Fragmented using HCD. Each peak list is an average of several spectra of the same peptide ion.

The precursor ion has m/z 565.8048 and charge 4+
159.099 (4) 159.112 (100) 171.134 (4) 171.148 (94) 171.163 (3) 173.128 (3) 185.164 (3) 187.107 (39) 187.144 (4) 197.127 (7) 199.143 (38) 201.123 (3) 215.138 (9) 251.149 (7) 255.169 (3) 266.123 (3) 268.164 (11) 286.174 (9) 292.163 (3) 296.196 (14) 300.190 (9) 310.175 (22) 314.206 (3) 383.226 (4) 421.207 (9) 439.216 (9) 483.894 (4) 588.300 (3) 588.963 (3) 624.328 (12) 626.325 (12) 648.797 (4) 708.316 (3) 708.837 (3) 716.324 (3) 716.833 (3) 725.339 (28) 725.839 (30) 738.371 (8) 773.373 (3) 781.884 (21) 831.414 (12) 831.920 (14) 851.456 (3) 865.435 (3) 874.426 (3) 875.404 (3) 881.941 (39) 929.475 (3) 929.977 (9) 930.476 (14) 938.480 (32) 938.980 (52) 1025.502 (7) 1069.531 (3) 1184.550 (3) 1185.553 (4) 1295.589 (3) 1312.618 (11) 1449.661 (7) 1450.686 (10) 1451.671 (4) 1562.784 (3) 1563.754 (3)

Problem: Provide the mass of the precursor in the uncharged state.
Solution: With 1.00728 as the proton mass, (m/z − 1.00728) × 4 = 2259.190 Da.

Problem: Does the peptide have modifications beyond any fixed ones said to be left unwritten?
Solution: Affirmative: oxidation on W12 and oxidation on K16.

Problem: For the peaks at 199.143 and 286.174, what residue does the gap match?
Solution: The gap amounts to 87.031; the matching residue is serine (S) at residue mass 87.032.

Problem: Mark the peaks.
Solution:
ion	m/z
y2 +YK	310.175
y3 +E	439.216
y4 2+ +K[Oxidation]	292.163
y8	1069.531
y9 +D	1184.550
y10 +Q	1312.618
y11 +H	1449.661
y11 2+	725.339
y11 3+	483.894
y12 +L	1562.784
y12 2+	781.884
y13 2+ +V	831.414
y14 2+ +T	881.941
y14 3+	588.300
y15 2+ +L	938.480
b2 +VV	199.143
b3 +S	286.174
y3-H2O	421.207
y10-NH3	1295.589
y11-H2O 2+	716.324
y11-NH3 2+	716.833
y12-NH3 2+	773.373
y15-H2O 2+	929.475
y15-NH3 2+	929.977
b3-H2O	268.164
a2	171.148
internal VS-CO	159.112
internal TV-CO	173.128
internal VS	187.107
internal LT-CO	187.144
internal LT-H2O	197.127
internal TV	201.123
internal LT	215.138
internal LH	251.149
internal HQ	266.123
internal VLT-H2O	296.196
internal SVL	300.190
internal VLT	314.206
y11 2+ iso1	725.839
y13 2+ iso1	831.920
y15-NH3 2+ iso1	930.476
y15 2+ iso1	938.980
y9 iso1	1185.553
y11 iso1	1450.686
y11 iso2	1451.671

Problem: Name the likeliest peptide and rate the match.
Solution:
1. VVSVLTVLHQDW[Oxidation]LNGK[Oxidation]EYK - 99%

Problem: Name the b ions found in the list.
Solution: b2 and b3.